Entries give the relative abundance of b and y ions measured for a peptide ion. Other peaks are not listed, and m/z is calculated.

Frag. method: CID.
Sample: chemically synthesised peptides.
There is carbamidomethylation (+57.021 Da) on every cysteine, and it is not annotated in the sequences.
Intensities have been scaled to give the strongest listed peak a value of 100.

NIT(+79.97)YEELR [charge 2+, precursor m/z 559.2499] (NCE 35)
175.119 : 4 = y1; 228.134 : 24 = b2; 288.203 : 14 = y2; 409.148 : 17 = b3; 417.246 : 14 = y3; 502.228 : 15 = y7++;
546.288 : 34 = y4; 572.212 : 3 = b4; 701.254 : 7 = b5; 709.352 : 25 = y5; 830.297 : 5 = b6; 890.366 : 100 = y6;
943.381 : 3 = b7

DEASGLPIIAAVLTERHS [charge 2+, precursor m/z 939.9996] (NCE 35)
316.114 : 3 = b3; 399.210 : 3 = y3; 460.167 : 3 = b5; 492.267 : 1 = y9++; 528.253 : 4 = y4; 548.809 : 1 = y10++;
573.251 : 7 = b6; 605.351 : 3 = y11++; 629.300 : 8 = y5; 653.878 : 10 = y12++; 670.304 : 3 = b7; 710.420 : 4 = y13++;
738.930 : 8 = y14++; 742.384 : 14 = y6; 782.446 : 10 = y15++; 783.388 : 4 = b8; 817.965 : 16 = y16++; 818.949 : 8 = b16++;
841.453 : 12 = y7; 882.486 : 32 = y17++; 887.478 : 100 = b17++; 896.472 : 14 = b9; 912.490 : 51 = y8; 967.509 : 4 = b10;
983.527 : 15 = y9; 1038.547 : 4 = b11; 1096.611 : 11 = y10; 1137.615 : 7 = b12; 1209.695 : 4 = y11; 1250.699 : 3 = b13;
1306.748 : 53 = y12; 1419.832 : 3 = y13; 1476.853 : 3 = y14; 1563.885 : 3 = y15; 1636.891 : 3 = b16

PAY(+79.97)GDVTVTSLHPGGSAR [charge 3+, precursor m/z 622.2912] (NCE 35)
246.156 : 2 = y2; 272.646 : 2 = y6++; 341.175 : 5 = y7++; 390.210 : 1 = y4; 412.127 : 4 = b3; 441.233 : 3 = y9++;
447.231 : 5 = y5; 469.148 : 1 = b4; 491.757 : 9 = y10++; 541.291 : 4 = y11++; 544.284 : 100 = y6; 584.175 : 12 = b5;
591.815 : 8 = y12++; 641.349 : 7 = y13++; 661.295 : 30 = b12++; 681.343 : 29 = y7; 683.244 : 4 = b6; 698.863 : 2 = y14++;
709.821 : 1 = b13++; 727.373 : 5 = y15++; 738.332 : 1 = b14++; 766.843 : 2 = b15++; 784.291 : 4 = b7; 794.427 : 5 = y8;
845.877 : 3 = b17++; 848.888 : 13 = y16++; 881.459 : 6 = y9; 883.360 : 4 = b8; 884.407 : 10 = y17++; 982.506 : 6 = y10;
984.407 : 1 = b9; 1071.439 : 2 = b10; 1184.523 : 4 = b11

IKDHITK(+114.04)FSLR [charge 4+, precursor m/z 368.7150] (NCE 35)
175.119 : 1 = y1; 247.640 : 1 = b4++; 288.203 : 5 = y2; 304.182 : 3 = b5++; 317.519 : 1 = b7+++; 326.863 : 2 = y7+++;
354.706 : 100 = b6++; 357.213 : 15 = b3; 375.235 : 7 = y3; 382.724 : 1 = y5++; 395.552 : 3 = b9+++; 410.891 : 3 = y9+++;
433.248 : 7 = y6++; 453.589 : 69 = y10+++; 475.775 : 2 = b7++; 494.272 : 3 = b4; 522.303 : 2 = y4; 558.320 : 2 = y8++

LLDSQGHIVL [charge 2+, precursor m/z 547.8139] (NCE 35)
227.175 : 15 = b2; 231.170 : 6 = y2; 342.202 : 11 = b3; 344.254 : 1 = y3; 429.234 : 3 = b4; 432.732 : 22 = b8++;
434.730 : 3 = y8++; 481.313 : 16 = y4; 482.267 : 100 = b9++; 491.272 : 12 = y9++; 538.335 : 52 = y5; 557.293 : 2 = b5;
666.393 : 4 = y6; 751.373 : 4 = b7; 753.425 : 12 = y7; 864.457 : 24 = b8; 868.452 : 52 = y8; 963.526 : 33 = b9;
981.536 : 4 = y9

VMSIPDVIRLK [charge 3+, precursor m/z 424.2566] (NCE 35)
231.116 : 8 = b2; 314.729 : 5 = y5++; 477.311 : 2 = y8++; 520.827 : 100 = y9++; 586.347 : 9 = y10++

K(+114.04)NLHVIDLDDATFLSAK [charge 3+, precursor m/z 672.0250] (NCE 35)
209.637 : 2 = y4++; 218.150 : 3 = y2; 283.171 : 1 = y5++; 304.169 : 6 = b4++; 305.182 : 21 = y3; 333.695 : 2 = y6++;
353.703 : 18 = b5++; 357.188 : 7 = b2; 369.213 : 6 = y7++; 410.245 : 46 = b6++; 418.266 : 25 = y4; 467.759 : 72 = b7++;
470.272 : 8 = b3; 484.240 : 7 = y9++; 524.301 : 65 = b8++; 540.782 : 20 = y10++; 565.334 : 37 = y5; 581.814 : 100 = b9++;
598.296 : 15 = y11++; 607.331 : 23 = b4; 639.328 : 68 = b10++; 654.838 : 55 = y12++; 666.382 : 27 = y6; 704.372 : 4 = y13++;
706.399 : 25 = b5; 725.370 : 76 = b12++; 737.419 : 30 = y7; 772.901 : 10 = y14++; 798.904 : 26 = b13++; 819.484 : 29 = b6;
829.443 : 23 = y15++; 852.446 : 71 = y8; 855.446 : 46 = b14++; 886.465 : 14 = y16++; 898.963 : 20 = b15++; 934.510 : 40 = b7;
967.473 : 62 = y9; 1047.595 : 7 = b8; 1080.557 : 16 = y10; 1162.621 : 4 = b9; 1195.584 : 32 = y11; 1277.648 : 1 = b10;
1308.668 : 5 = y12